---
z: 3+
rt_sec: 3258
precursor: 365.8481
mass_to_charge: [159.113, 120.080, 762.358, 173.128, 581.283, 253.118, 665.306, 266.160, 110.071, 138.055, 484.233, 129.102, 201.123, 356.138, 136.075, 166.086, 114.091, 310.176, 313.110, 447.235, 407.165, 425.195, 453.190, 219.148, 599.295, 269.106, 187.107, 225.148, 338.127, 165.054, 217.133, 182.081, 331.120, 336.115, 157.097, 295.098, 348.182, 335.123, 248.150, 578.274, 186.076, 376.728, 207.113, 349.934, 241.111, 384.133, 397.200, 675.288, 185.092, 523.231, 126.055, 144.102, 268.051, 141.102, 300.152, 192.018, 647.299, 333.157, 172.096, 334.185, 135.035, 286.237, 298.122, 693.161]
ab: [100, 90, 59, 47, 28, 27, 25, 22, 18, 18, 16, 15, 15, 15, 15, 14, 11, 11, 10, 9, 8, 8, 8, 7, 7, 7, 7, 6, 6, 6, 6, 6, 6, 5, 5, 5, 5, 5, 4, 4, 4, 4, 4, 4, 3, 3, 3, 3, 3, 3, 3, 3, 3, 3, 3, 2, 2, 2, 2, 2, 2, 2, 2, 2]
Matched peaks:
y1: 182.081
y2: 310.176
y3: 447.235
y4: 578.274
y5: 665.306
y5++: 333.157
y6: 762.358
b2: 187.107
y5-H2O: 647.299
a2: 159.113
int. PS-CO: 157.097
int. PS: 185.092
int. MH-CO: 241.111
int. HK: 266.160
int. MH: 269.106
int. SMH-H2O: 338.127
int. SMH: 356.138
int. MHK: 397.200
int. PSMH: 453.190
int. SMHK: 484.233
int. PSMHK: 581.283
Imm-H: 110.071
Imm-F: 120.080
Imm-Y: 136.075
Possible sequences:
  SVFPSMHKY (very high, 99%)
Mods: none | Formula: C51H74N12O13S | Calculated monoisotopic mass: 1094.5219 Da | Precursor error: +0.5 ppm | Bond coverage: 7 of 8 | Source protein: Very long chain fatty acid elongase 2 (ELOVL2, Q9NXB9) | Neutral mass: 1094.522 Da | Order not shown by the fragments: S1-V2

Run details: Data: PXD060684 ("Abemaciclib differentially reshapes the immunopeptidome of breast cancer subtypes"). Sample from Homo sapiens. Take into account that no protease digestion was applied to these peptides. Acquired on LTQ FT.